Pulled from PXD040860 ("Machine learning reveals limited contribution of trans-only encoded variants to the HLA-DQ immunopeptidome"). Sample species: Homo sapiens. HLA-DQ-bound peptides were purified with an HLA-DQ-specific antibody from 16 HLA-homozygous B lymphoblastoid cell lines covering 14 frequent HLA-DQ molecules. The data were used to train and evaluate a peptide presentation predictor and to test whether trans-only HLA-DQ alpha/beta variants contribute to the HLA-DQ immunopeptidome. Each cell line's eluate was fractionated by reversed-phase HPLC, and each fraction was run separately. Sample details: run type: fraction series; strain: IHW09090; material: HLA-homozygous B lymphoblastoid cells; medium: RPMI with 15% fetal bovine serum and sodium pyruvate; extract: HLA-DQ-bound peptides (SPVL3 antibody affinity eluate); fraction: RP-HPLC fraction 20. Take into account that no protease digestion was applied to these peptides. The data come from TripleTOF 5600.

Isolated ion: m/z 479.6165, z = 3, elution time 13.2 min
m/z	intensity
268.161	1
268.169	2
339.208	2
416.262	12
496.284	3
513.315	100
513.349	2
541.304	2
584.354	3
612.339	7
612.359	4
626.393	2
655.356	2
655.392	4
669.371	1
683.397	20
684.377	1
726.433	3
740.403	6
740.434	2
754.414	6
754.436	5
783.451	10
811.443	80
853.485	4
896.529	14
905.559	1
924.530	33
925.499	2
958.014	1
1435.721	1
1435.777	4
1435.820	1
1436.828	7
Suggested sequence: ALREAAAAGLPGLAR - 99%
Formula: C62H109N21O18 | Calculated monoisotopic mass: 1435.8259 Da | Share of listed intensity explained: 87% | Bond coverage: 7 of 14 | Protein's organism: Homo sapiens | Observed mass: 1435.828 Da | Residues the ladder does not order: A1-A5, G12-R15
What each peak is: 513.32 [y5]; 811.44 [b9]; 924.53 [b10]; 683.40 [b7]; 896.53 [y10]; 416.26 [y4]; 783.45 [a9]; 1436.83 [parent]; 612.34 [b6]; 754.41 [b8]; 655.39 [a7]; 496.28 [y5-NH3]; 584.35 [a6]; 626.39 [y6]; 541.30 [b5]